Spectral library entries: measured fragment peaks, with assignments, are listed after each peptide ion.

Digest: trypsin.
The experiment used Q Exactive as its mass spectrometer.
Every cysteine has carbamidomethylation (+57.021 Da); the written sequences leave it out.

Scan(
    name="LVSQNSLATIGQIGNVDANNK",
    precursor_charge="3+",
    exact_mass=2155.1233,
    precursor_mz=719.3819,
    peak_list={
    159.088: 7,
    175.119: 9,
    185.165: (33, "a2"),
    186.087: (14, "GQ internal"),
    187.144: (12, "TI-CO internal"),
    201.103: 11,
    213.160: (16, "b2"),
    215.139: (7, "TI internal"),
    216.098: (7, "SQ internal"),
    246.122: 9,
    261.149: 13,
    272.161: (8, "SLA internal"),
    274.118: 9,
    299.172: (8, "IGQ internal"),
    357.157: 8,
    375.198: (14, "y3"),
    386.189: 6,
    389.182: 18,
    446.236: (23, "y4"),
    511.324: 6,
    561.263: (31, "y5"),
    660.331: (14, "y6"),
    684.330: 7,
    742.411: (6, "b7"),
    774.365: 13,
    797.418: 9,
    813.448: (10, "b8"),
    814.370: (13, "y8-NH3"),
    831.396: (100, "y8"),
    861.443: 11,
    879.460: 6,
    896.483: (33, "b9-H2O"),
    914.495: (15, "b9"),
    944.480: (29, "y9"),
    948.475: 33,
    1055.513: (7, "y10-NH3"),
    1061.561: 12,
    1112.533: (9, "y11-NH3"),
    1129.561: (24, "y11"),
    1162.608: 18
}
)
P(correct): 0.99

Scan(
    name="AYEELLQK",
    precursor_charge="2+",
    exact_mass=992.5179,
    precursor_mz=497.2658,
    peak_list={
    70.066: 6,
    74.061: 8,
    84.065: 16,
    86.097: (31, "imm L/I"),
    102.055: (8, "imm E"),
    114.092: 10,
    118.087: 3,
    120.081: 4,
    130.086: (7, "y1-NH3"),
    131.077: 6,
    136.075: (100, "imm Y"),
    143.156: 10,
    147.113: (11, "y1"),
    157.133: 5,
    159.080: 10,
    165.068: 9,
    175.119: 5,
    185.165: 4,
    187.071: 4,
    201.123: 5,
    207.113: (80, "a2"),
    229.119: 3,
    235.108: (13, "b2"),
    241.154: 11,
    243.133: (4, "EL internal"),
    257.196: 15,
    258.145: (19, "y2-NH3"),
    259.092: (10, "EE internal"),
    265.118: (5, "YE-CO internal"),
    275.171: (13, "y2"),
    288.119: 3,
    293.114: (3, "YE internal"),
    354.165: (6, "EEL-H2O internal"),
    372.176: (13, "EEL internal"),
    388.255: (10, "y3"),
    501.340: (7, "y4"),
    630.382: (9, "y5"),
    699.426: 4,
    741.412: (5, "y6-H2O"),
    759.425: (20, "y6")
}
)
P(correct): 0.99

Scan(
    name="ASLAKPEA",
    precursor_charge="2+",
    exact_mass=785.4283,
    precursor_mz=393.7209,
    peak_list={
    57.035: 5,
    60.049: 11,
    70.065: (26, "imm P"),
    75.045: 9,
    83.060: 8,
    86.097: (100, "imm L/I"),
    90.056: (3, "y1"),
    102.055: (3, "imm E"),
    131.080: (25, "a2"),
    136.076: 3,
    141.066: (3, "b2-H2O"),
    143.118: 17,
    143.159: 10,
    149.023: 43,
    149.081: 3,
    157.134: (14, "LA-CO internal"),
    159.077: (15, "b2"),
    167.034: 5,
    167.155: 10,
    171.113: 2,
    173.128: 14,
    175.119: 9,
    183.113: 3,
    185.128: (8, "LA internal"),
    200.139: (10, "AK internal"),
    201.111: 7,
    213.087: 3,
    216.098: 3,
    225.131: 8,
    227.103: (10, "PE internal"),
    254.150: (4, "b3-H2O"),
    257.198: 38,
    309.153: 2,
    314.687: (3, "y6²⁺"),
    316.150: (40, "y3"),
    375.235: 3,
    389.251: 4,
    444.245: (7, "y4"),
    515.283: (9, "y5"),
    604.344: 5
}
)
P(correct): 0.99